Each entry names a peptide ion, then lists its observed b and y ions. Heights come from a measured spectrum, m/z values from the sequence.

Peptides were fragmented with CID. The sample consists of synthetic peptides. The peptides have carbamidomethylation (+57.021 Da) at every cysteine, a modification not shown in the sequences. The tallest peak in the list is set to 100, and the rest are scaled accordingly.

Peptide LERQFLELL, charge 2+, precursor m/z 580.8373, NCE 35
#1 243.134: 3 [b2]
#2 245.186: 12 [y2]
#3 374.229: 4 [y3]
#4 394.227: 2 [b6^2]
#5 399.235: 3 [b3]
#6 458.748: 21 [b7^2]
#7 459.774: 2 [y7^2]
#8 487.313: 3 [y4]
#9 515.290: 100 [b8^2]
#10 527.294: 2 [b4]
#11 674.362: 5 [b5]
#12 787.446: 17 [b6]
#13 916.489: 37 [b7]
#14 918.541: 2 [y7]
#15 1029.573: 6 [b8]

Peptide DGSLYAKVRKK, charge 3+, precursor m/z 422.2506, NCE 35
#1 147.113: 7 [y1]
#2 173.056: 17 [b2]
#3 260.088: 17 [b3]
#4 329.740: 7 [y5^2]
#5 365.258: 37 [y6^2]
#6 373.172: 7 [b4]
#7 446.790: 77 [y7^2]
#8 495.772: 10 [b9^2]
#9 503.332: 100 [y8^2]
#10 536.235: 3 [b5]
#11 546.848: 100 [y9^2]
#12 559.819: 47 [b10^2]
#13 575.359: 33 [y10^2]

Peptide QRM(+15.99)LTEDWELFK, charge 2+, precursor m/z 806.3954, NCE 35
#1 294.181: 15 [y2]
#2 407.265: 20 [y3]
#3 536.308: 5 [y4]
#4 603.266: 20 [b9^2]
#5 646.334: 5 [b5]
#6 659.808: 10 [b10^2]
#7 722.387: 100 [y5]
#8 733.343: 10 [b11^2]
#9 837.414: 15 [y6]
#10 890.404: 65 [b7]
#11 966.457: 5 [y7]
#12 1076.483: 5 [b8]
#13 1205.526: 20 [b9]
#14 1318.610: 25 [b10]
#15 1465.678: 10 [b11]

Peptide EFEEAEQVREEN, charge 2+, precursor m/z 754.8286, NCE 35
#1 262.103: 1 [y2]
#2 277.118: 2 [b2]
#3 387.691: 5 [y6^2]
#4 391.146: 4 [y3]
#5 406.161: 4 [b3]
#6 452.212: 2 [y7^2]
#7 535.203: 5 [b4]
#8 547.247: 82 [y4]
#9 552.252: 4 [y9^2]
#10 559.759: 5 [b9^2]
#11 606.241: 12 [b5]
#12 616.773: 3 [y10^2]
#13 624.281: 10 [b10^2]
#14 646.315: 30 [y5]
#15 688.802: 100 [b11^2]
#16 690.307: 6 [y11^2]
#17 735.283: 12 [b6]
#18 774.374: 24 [y6]
#19 863.342: 16 [b7]
#20 903.417: 24 [y7]
#21 962.410: 48 [b8]
#22 974.454: 14 [y8]
#23 1103.496: 12 [y9]
#24 1118.511: 15 [b9]
#25 1232.539: 3 [y10]
#26 1247.554: 8 [b10]
#27 1376.596: 9 [b11]

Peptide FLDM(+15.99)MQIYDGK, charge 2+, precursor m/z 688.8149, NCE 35
#1 204.134: 7 [y2]
#2 261.160: 13 [b2]
#3 319.161: 18 [y3]
#4 362.187: 1 [y6^2]
#5 376.187: 11 [b3]
#6 482.225: 62 [y4]
#7 501.225: 3 [y8^2]
#8 523.222: 12 [b4]
#9 558.739: 20 [y9^2]
#10 595.309: 35 [y5]
#11 615.281: 14 [y10^2]
#12 654.263: 12 [b5]
#13 723.367: 24 [y6]
#14 782.321: 17 [b6]
#15 854.408: 27 [y7]
#16 895.405: 39 [b7]
#17 1001.443: 21 [y8]
#18 1058.469: 20 [b8]
#19 1116.470: 100 [y9]
#20 1173.495: 21 [b9]
#21 1229.554: 4 [y10]
#22 1230.517: 4 [b10]

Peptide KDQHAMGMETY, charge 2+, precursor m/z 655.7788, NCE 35
#1 244.129: 4 [b2]
#2 283.129: 14 [y2]
#3 372.188: 2 [b3]
#4 384.677: 1 [b7^2]
#5 412.171: 6 [y3]
#6 450.197: 9 [b8^2]
#7 509.247: 16 [b4]
#8 514.718: 30 [b9^2]
#9 534.218: 2 [y9^2]
#10 543.212: 7 [y4]
#11 565.242: 100 [b10^2]
#12 580.284: 21 [b5]
#13 600.233: 5 [y5]
#14 711.324: 32 [b6]
#15 731.274: 12 [y6]
#16 768.346: 8 [b7]
#17 802.311: 8 [y7]
#18 899.386: 24 [b8]
#19 939.370: 5 [y8]
#20 1028.429: 30 [b9]
#21 1067.428: 4 [y9]
#22 1129.476: 3 [b10]
#23 1182.455: 5 [y10]

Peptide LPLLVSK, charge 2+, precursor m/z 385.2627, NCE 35
#1 147.113: 1 [y1]
#2 211.144: 10 [b2]
#3 234.145: 2 [y2]
#4 280.194: 2 [y5^2]
#5 324.228: 4 [b3]
#6 328.721: 100 [y6^2]
#7 333.213: 5 [y3]
#8 437.312: 2 [b4]
#9 446.297: 6 [y4]
#10 536.381: 2 [b5]
#11 559.381: 33 [y5]
#12 623.413: 2 [b6]
#13 656.434: 41 [y6]

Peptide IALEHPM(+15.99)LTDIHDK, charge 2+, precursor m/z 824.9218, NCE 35
#1 262.140: 7 [y2]
#2 298.213: 3 [b3]
#3 399.199: 21 [y3]
#4 427.255: 4 [b4]
#5 494.742: 6 [y8^2]
#6 511.771: 2 [b9^2]
#7 512.283: 68 [y4]
#8 543.268: 9 [y9^2]
#9 564.314: 65 [b5]
#10 611.798: 38 [y10^2]
#11 627.310: 10 [y5]
#12 661.367: 8 [b6]
#13 676.319: 9 [y11^2]
#14 694.356: 18 [b12^2]
#15 728.357: 11 [y6]
#16 732.861: 33 [y12^2]
#17 751.869: 93 [b13^2]
#18 768.380: 12 [y13^2]
#19 808.402: 12 [b7]
#20 841.441: 7 [y7]
#21 921.486: 6 [b8]
#22 988.477: 4 [y8]
#23 1022.534: 28 [b9]
#24 1085.530: 100 [y9]
#25 1137.561: 74 [b10]
#26 1222.589: 18 [y10]
#27 1250.645: 29 [b11]
#28 1351.631: 3 [y11]
#29 1387.704: 9 [b12]
#30 1502.731: 2 [b13]

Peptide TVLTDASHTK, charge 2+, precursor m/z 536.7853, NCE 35
#1 201.123: 26 [b2]
#2 248.160: 6 [y2]
#3 314.207: 8 [b3]
#4 380.185: 2 [y7^2]
#5 385.219: 5 [y3]
#6 415.255: 6 [b4]
#7 436.727: 92 [y8^2]
#8 463.733: 3 [b9^2]
#9 472.251: 11 [y4]
#10 486.261: 11 [y9^2]
#11 530.282: 32 [b5]
#12 543.289: 8 [y5]
#13 601.319: 2 [b6]
#14 658.315: 16 [y6]
#15 688.351: 3 [b7]
#16 759.363: 55 [y7]
#17 825.410: 7 [b8]
#18 872.447: 100 [y8]
#19 926.458: 6 [b9]

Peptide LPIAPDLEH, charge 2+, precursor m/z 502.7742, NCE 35
#1 156.077: 3 [y1]
#2 211.144: 14 [b2]
#3 305.645: 7 [y5^2]
#4 324.228: 8 [b3]
#5 395.265: 17 [b4]
#6 398.203: 7 [y3]
#7 446.232: 100 [y8^2]
#8 607.345: 4 [b6]
#9 610.283: 44 [y5]
#10 681.320: 34 [y6]
#11 794.404: 28 [y7]
#12 849.472: 7 [b8]
#13 891.457: 3 [y8]